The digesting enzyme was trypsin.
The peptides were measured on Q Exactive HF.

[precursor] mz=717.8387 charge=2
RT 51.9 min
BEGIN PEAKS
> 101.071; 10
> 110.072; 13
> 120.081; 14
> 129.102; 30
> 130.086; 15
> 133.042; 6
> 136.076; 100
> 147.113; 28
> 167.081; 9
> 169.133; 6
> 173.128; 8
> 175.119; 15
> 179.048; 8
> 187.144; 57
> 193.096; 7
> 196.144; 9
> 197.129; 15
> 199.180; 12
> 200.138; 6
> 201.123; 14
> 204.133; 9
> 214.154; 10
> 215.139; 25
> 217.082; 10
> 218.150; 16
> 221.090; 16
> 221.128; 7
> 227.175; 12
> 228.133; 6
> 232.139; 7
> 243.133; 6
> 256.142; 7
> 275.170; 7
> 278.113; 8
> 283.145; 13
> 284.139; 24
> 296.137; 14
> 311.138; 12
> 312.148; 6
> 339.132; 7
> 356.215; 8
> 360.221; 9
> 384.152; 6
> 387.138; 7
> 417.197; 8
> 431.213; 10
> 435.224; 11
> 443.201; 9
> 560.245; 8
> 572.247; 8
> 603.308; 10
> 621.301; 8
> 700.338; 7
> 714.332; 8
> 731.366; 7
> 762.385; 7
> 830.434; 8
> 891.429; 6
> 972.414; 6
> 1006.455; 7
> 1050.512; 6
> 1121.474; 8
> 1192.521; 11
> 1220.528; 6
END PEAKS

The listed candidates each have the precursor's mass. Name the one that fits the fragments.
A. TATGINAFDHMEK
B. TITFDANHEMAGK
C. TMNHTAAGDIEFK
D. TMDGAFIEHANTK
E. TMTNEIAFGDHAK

Result: B, TITFDANHEMAGK. How many b and y ions does each candidate match? 2 for A, 7 for B, 1 for C, 1 for D and 2 for E.

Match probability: 99%
Peak identities: {"147.11": "y1", "204.13": "y2", "275.17": "y3", "972.41": "y9", "560.25": "y10²⁺", "1220.53": "y11", "215.14": "b2", "129.10": "y1-H2O", "130.09": "y1-NH3", "197.13": "b2-H2O", "572.25": "b10-NH3²⁺", "187.14": "a2", "110.07": "imm(H)", "120.08": "imm(F)"}